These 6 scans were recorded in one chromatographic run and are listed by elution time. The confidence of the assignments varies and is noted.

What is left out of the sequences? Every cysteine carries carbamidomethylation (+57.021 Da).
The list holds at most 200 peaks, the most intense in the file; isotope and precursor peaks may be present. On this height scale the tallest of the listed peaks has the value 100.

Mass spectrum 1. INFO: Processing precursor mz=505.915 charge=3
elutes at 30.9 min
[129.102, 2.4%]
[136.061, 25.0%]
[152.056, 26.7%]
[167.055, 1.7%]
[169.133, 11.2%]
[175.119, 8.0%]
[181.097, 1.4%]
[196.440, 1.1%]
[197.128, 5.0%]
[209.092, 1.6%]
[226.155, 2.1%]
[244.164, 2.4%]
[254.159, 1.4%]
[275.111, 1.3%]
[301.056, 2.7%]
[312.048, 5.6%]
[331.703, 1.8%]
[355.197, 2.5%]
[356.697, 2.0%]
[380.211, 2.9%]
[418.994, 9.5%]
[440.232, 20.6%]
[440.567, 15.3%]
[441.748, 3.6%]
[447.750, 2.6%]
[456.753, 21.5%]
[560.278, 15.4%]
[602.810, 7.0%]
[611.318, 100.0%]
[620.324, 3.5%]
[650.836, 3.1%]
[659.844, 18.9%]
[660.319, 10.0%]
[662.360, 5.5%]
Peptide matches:
- VPPREPLS[+79.9663]PSNSR (fairly confident, 90%)
Theoretical neutral mass: 1514.7243 Da; Bonds covered: 3 of 12
Fragment ions: y1+ = 175.119 | y5+ = 560.278 | y11++ = 660.319 | b2+ = 197.128 | y11-H3PO4++ = 611.318 | y12-H3PO4++ = 659.844 | a2+ = 169.133 | int PR = 254.159

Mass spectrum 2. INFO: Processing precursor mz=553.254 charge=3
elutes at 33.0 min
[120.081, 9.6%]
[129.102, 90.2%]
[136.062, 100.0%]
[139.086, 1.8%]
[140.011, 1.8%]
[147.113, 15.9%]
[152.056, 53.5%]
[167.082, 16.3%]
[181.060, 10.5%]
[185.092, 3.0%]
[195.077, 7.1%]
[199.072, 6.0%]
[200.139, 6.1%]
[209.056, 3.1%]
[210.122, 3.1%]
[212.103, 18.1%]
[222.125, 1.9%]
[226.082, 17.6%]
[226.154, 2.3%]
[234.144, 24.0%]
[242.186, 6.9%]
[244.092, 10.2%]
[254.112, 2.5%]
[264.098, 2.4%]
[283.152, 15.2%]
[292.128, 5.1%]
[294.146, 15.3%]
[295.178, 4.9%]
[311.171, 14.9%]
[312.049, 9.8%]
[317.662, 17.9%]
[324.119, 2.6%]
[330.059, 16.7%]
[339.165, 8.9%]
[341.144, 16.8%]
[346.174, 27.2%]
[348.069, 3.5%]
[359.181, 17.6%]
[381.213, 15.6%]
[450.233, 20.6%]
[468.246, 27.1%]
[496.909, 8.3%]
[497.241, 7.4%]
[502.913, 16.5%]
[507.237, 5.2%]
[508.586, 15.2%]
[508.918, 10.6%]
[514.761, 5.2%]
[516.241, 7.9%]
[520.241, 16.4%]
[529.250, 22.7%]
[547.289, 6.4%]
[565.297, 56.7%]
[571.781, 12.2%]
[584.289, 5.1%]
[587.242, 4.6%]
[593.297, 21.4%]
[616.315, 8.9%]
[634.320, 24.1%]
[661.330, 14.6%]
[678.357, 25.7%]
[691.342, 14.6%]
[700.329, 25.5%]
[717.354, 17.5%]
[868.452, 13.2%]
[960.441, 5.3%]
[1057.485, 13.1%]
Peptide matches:
- ENIKPNETS[+79.9663]PSFSK (fairly confident, 95%)
Theoretical neutral mass: 1656.7396 Da; Bonds covered: 7 of 13
Fragment ions: y1+ = 147.113 | y2+ = 234.144 | y3+ = 381.213 | y4+ = 468.246 | y5+ = 565.297 | y5++ = 283.152 | y10++ = 587.242 | b2+ = 244.092 | y1-H2O+ = 129.102 | y4-H2O+ = 450.233 | y5-H2O+ = 547.289 | y6-H3PO4+ = 634.320 | y6-H3PO4++ = 317.662 | b2-H2O+ = 226.082 | b3-H2O+ = 339.165 | b6-H2O+ = 678.357 | int PNE = 341.144 | imm. F = 120.081

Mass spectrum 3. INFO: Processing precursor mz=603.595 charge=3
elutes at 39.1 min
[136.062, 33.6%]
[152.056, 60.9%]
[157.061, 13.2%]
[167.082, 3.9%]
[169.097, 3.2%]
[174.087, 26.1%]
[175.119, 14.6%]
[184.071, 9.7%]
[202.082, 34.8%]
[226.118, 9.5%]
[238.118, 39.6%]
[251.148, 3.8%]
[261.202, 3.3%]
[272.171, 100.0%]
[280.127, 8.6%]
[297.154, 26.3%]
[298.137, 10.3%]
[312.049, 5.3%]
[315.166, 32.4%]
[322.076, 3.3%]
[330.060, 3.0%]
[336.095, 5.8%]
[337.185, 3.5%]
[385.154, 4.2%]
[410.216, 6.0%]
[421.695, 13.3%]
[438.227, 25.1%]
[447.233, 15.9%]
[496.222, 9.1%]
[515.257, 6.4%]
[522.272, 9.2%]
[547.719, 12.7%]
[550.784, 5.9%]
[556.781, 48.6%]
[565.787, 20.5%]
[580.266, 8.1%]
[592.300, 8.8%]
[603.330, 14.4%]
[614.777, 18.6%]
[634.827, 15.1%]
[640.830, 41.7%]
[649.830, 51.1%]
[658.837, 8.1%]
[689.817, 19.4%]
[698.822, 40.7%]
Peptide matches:
- NSLPAS[+79.9663]PAHQLSSS[+79.9663]PR (leaning, 70%)
- NSLPAS[+79.9663]PAHQLS[+79.9663]SSPR (doubtful, 20%)
- NSLPAS[+79.9663]PAHQLSS[+79.9663]SPR (doubtful, 10%)
The peaks do not settle the modification site.
Fragment ions for the first candidate: y1+ = 175.119 | y2+ = 272.171 | y8++ = 496.222 | y10++ = 580.266 | b2+ = 202.082 | b3+ = 315.166 | y5-H3PO4+ = 515.257 | y8-H3PO4++ = 447.233 | y11-H3PO4++ = 614.777 | y13-H3PO4++ = 698.822 | b2-H2O+ = 184.071 | b3-H2O+ = 297.154 | b3-NH3+ = 298.137 | a2+ = 174.087 | int PA = 169.097 | int PAS[+79.9663] = 336.095

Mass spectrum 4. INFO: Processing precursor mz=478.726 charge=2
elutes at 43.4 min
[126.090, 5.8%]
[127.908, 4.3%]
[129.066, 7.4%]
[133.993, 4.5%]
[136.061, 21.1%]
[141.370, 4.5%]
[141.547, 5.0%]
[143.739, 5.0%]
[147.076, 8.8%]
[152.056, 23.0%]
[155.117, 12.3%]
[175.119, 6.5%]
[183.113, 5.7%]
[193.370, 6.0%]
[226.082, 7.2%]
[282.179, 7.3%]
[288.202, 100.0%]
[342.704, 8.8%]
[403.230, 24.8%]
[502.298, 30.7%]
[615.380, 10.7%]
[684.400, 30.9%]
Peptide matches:
- SSS[+79.9663]LVDIR (fairly confident, 90%)
Theoretical neutral mass: 955.4376 Da; Bonds covered: 5 of 7
Fragment ions: y1+ = 175.119 | y2+ = 288.202 | y3+ = 403.230 | y4+ = 502.298 | y5+ = 615.380 | y6-H3PO4+ = 684.400 | y6-H3PO4++ = 342.704 | a2+ = 147.076

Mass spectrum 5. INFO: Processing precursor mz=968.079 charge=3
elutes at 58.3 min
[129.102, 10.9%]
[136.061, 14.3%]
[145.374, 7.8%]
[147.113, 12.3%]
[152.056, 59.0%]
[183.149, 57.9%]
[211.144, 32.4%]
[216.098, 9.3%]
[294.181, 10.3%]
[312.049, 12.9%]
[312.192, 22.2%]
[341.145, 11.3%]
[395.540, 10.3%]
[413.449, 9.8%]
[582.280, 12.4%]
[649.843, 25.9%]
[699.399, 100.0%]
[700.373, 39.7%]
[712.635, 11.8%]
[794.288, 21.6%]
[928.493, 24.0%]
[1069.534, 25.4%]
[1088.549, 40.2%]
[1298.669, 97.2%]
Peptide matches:
- ASGDYDNDCTNPIT[+79.9663]PLCTQPDQVIK (doubtful, 30%)
- ASGDY[+79.9663]DNDCTNPITPLCTQPDQVIK (doubtful, 25%)
- ASGDYDNDCT[+79.9663]NPITPLCTQPDQVIK (doubtful, 25%)
- AS[+79.9663]GDYDNDCTNPITPLCTQPDQVIK (doubtful, 5%)
The peaks do not settle the modification site.
Fragment ions for the first candidate: y1+ = 147.113 | y6+ = 699.399 | y8+ = 928.493 | y9+ = 1088.549 | y11+ = 1298.669 | y11++ = 649.843 | b3+ = 216.098 | y1-H2O+ = 129.102 | int PI-CO = 183.149 | int PI = 211.144 | int QPD = 341.145

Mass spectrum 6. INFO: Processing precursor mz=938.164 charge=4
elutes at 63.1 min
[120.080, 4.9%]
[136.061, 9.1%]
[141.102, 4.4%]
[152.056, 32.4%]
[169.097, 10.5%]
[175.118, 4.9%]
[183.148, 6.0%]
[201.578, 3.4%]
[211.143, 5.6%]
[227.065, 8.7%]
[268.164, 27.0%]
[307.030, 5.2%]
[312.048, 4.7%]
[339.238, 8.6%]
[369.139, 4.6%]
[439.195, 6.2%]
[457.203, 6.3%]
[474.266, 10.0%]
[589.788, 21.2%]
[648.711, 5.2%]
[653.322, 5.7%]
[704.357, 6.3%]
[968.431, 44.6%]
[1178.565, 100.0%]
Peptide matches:
- QEQAPVEDAGPTGANEDDS[+79.9663]DVPAVVPLSEYDAVER (doubtful, 35%)
- QEQAPVEDAGPT[+79.9663]GANEDDSDVPAVVPLSEYDAVER (doubtful, 25%)
The peaks do not settle the modification site.
Fragment ions for the first candidate: y1+ = 175.118 | y4+ = 474.266 | y10+ = 1178.565 | y10++ = 589.788 | b4+ = 457.203 | b6+ = 653.322 | b9+ = 968.431 | b3-NH3+ = 369.139 | b4-H2O+ = 439.195 | int AP-CO = 141.102 | int AP = 169.097 | int PL-CO = 183.148 | int PL = 211.143 | int APV = 268.164

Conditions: Organism(s): Homo sapiens. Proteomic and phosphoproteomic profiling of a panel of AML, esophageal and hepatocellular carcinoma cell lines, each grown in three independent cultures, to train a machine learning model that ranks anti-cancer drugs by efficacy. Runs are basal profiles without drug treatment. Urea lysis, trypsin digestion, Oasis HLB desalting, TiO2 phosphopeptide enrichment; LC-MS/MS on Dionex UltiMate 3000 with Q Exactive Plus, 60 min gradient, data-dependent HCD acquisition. Sample details: material: cancer cell line. The proteins were cleaved with trypsin. Instrument: Q Exactive Plus.